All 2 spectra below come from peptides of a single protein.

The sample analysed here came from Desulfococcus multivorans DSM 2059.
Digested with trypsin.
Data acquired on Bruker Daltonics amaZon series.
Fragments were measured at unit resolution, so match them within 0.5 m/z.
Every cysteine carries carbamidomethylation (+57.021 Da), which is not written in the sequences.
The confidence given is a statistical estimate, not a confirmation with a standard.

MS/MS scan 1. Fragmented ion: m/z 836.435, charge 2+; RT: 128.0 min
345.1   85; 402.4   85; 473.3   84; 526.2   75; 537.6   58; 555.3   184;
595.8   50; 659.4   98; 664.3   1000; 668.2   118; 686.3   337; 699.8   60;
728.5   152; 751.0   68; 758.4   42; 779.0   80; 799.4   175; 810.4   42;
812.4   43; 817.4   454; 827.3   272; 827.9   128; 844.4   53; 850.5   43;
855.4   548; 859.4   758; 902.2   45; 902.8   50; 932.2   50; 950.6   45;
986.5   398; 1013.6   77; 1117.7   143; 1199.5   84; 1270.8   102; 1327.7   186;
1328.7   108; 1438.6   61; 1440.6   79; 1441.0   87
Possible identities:
* DTGAPIMMPVGEAGLGR (0.99)
Fragment matches:
345.1   85 (b4); 402.4   85 (y4); 473.3   84 (y5); 526.2   75 (unknown); 537.6   58 (unknown); 555.3   184 (b6);
595.8   50 (unknown); 659.4   98 (y7); 664.3   1000 (y13 2+); 668.2   118 (b7-H2O); 686.3   337 (b7); 699.8   60 (y14 2+);
728.5   152 (y15 2+); 751.0   68 (unknown); 758.4   42 (y8); 779.0   80 (y16 2+); 799.4   175 (b8-H2O); 810.4   42 (unknown);
812.4   43 (unknown); 817.4   454 (b8); 827.3   272 (p-H2O 2+); 827.9   128 (unknown); 844.4   53 (unknown); 850.5   43 (unknown);
855.4   548 (y9); 859.4   758 (unknown); 902.2   45 (unknown); 902.8   50 (unknown); 932.2   50 (unknown); 950.6   45 (unknown);
986.5   398 (y10); 1013.6   77 (b10); 1117.7   143 (y11); 1199.5   84 (b12); 1270.8   102 (b13); 1327.7   186 (y13 or b14);
1328.7   108 (unknown); 1438.6   61 (y15-NH3); 1440.6   79 (b15); 1441.0   87 (unknown)

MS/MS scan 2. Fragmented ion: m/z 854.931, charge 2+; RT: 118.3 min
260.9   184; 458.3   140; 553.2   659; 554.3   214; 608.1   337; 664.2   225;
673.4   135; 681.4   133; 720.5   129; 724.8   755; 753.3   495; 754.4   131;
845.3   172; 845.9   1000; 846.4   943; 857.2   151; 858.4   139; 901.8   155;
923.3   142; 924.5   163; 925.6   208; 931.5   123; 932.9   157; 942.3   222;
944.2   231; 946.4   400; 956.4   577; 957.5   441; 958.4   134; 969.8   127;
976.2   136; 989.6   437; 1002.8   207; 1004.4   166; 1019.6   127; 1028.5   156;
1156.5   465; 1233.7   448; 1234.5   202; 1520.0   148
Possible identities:
* FLSQPFHVAETFTGK (0.99)
Fragment matches:
260.9   184 (unknown); 458.3   140 (b4-H2O); 553.2   659 (y5); 554.3   214 (y5 13C); 608.1   337 (unknown); 664.2   225 (y6-H2O);
673.4   135 (unknown); 681.4   133 (y12 2+); 720.5   129 (b6); 724.8   755 (y13 2+); 753.3   495 (y7); 754.4   131 (y7 13C);
845.3   172 (unknown); 845.9   1000 (p-H2O 2+); 846.4   943 (unknown); 857.2   151 (unknown); 858.4   139 (unknown); 901.8   155 (unknown);
923.3   142 (unknown); 924.5   163 (unknown); 925.6   208 (unknown); 931.5   123 (unknown); 932.9   157 (unknown); 942.3   222 (unknown);
944.2   231 (unknown); 946.4   400 (unknown); 956.4   577 (b8); 957.5   441 (b8 13C); 958.4   134 (unknown); 969.8   127 (unknown);
976.2   136 (unknown); 989.6   437 (y9); 1002.8   207 (unknown); 1004.4   166 (unknown); 1019.6   127 (unknown); 1028.5   156 (unknown);
1156.5   465 (b10); 1233.7   448 (y11); 1234.5   202 (unknown); 1520.0   148 (unknown)

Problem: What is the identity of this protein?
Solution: ATP synthase subunit beta (atpD, S7TQ28).

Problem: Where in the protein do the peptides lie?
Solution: DTGAPIMMPVGEAGLGR (78-94), FLSQPFHVAETFTGK (408-422).

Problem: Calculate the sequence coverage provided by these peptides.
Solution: Sequence coverage is 7% (32 of 471 residues).